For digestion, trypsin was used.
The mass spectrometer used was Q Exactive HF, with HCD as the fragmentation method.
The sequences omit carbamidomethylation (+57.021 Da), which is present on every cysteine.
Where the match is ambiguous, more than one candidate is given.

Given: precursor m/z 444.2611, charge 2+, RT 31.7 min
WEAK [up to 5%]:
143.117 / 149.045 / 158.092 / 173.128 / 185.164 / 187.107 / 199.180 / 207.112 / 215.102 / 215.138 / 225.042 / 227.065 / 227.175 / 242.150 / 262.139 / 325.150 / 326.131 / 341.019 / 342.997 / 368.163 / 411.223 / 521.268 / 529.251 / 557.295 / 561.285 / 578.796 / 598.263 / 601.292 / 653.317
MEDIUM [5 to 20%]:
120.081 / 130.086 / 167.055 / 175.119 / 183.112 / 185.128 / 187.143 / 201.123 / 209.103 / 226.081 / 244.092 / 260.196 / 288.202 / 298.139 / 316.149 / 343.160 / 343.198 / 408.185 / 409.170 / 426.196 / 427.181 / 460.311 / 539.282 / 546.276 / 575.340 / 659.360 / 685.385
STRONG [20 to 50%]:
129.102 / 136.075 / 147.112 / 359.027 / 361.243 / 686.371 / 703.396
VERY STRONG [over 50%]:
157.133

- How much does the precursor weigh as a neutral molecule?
  Result 886.508 Da; calc: (m/z − 1.00728) × 2.

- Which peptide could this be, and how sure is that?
  AIQDVTIK - confident, 99%

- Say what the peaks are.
  129.10,y1-H2O
130.09,y1-NH3
147.11,y1
157.13,a2
173.13,internal VT-CO
183.11,internal VT-H2O
185.13,b2
187.11,internal DV-CO
187.14,internal TI-CO
201.12,internal VT
215.10,internal DV
215.14,internal TI
242.15,internal IQ
244.09,internal QD
260.20,y2
298.14,internal DVT-H2O
316.15,internal DVT
343.16,internal QDV
343.20,y6-H2O^2
361.24,y3
460.31,y4
575.34,y5
685.39,y6-H2O
686.37,y6-NH3
703.40,y6